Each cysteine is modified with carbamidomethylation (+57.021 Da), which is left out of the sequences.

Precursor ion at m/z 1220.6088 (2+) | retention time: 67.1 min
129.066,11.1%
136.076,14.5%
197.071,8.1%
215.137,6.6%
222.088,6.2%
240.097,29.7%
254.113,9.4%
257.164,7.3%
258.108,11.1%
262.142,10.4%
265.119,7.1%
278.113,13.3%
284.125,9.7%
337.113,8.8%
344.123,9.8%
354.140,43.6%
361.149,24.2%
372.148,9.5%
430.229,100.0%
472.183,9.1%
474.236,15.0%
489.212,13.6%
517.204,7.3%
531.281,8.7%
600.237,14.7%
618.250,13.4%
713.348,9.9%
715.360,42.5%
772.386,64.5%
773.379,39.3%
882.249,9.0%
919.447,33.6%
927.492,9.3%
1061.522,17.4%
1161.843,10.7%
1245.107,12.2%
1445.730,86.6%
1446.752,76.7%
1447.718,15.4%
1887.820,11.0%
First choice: EQNYTLFVPSSIAAFGPSTPADK
Conf.: fairly confident, 90%
Mods: none | Elemental formula: C111H166N26O36 | Share of listed intensity explained: 62% | Bonds covered: 10 of 22 | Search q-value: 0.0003 | From protein: Threonine dehydrogenase (kbl, S6A928) | Residues: 109-131 | Measured neutral mass: 2439.203 Da | Residues whose order the peaks leave open: E1-Q2, Y4-V8, P9-I12, P17-S18, P20-A21, D22-K23
Ions assigned: y4 = 430.229; y15 = 1445.730; y8 = 772.386; b3-H2O = 354.140; y7 = 715.360; y9 = 919.447; b2-H2O = 240.097; y11 = 1061.522; immonium Y = 136.076; b5-H2O = 618.250; NY internal = 278.113; b2 = 258.108; y2 = 262.142; PAD internal = 284.125; b3 = 372.148; y5 = 531.281; b4-H2O = 517.204; YT internal = 265.119; TL internal = 215.137

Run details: Experimental condition: organism: Treponema pedis; material: cell pellet. For digestion, trypsin was used. The instrument was Q Exactive.